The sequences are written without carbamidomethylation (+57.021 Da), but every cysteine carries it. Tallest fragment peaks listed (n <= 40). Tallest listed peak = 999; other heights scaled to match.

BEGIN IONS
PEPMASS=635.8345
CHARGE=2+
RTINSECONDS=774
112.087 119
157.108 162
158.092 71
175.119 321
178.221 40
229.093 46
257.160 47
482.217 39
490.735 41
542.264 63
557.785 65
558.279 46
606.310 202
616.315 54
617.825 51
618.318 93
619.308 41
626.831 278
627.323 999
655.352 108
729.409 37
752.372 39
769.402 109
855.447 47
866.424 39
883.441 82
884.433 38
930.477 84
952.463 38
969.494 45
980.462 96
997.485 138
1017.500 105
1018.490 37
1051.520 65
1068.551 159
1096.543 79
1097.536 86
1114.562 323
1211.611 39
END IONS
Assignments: 175.119 [y1], 616.315 [y5], 729.409 [y6], 930.477 [y8], 1017.500 [y9], 1114.562 [y10], 557.785 [y10^2+], 542.264 [b5], 655.352 [b6], 769.402 [b7], 883.441 [b8], 997.485 [b9], 1096.543 [b10], 157.108 [y1-H2O], 158.092 [y1-NH3], 257.160 [y2-NH3], 1097.536 [y10-NH3], 752.372 [b7-NH3], 866.424 [b8-NH3], 980.462 [b9-NH3], 490.735 [b9-NH3^2+], 855.447 [a8], 969.494 [a9], 1068.551 [a10], 626.831 [p-H2O^2+], 627.323 [p-NH3^2+], 229.093 [int(NN)], 112.087 [imm R-NH3]
Best candidate: RPSSNLNNNVR, very strong
Chemical formula: C50H87N21O18; Theoretical neutral mass: 1269.6538 Da; Error: +0.5 ppm; Backbone bonds with an ion: 9 of 10; Observed mass: 1269.654 Da; Order not fixed by the main ion series: S4-N5

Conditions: Recorded for this sample: run type: standard. Fragmentation was carried out by HCD. These are synthetic peptides, not a digest.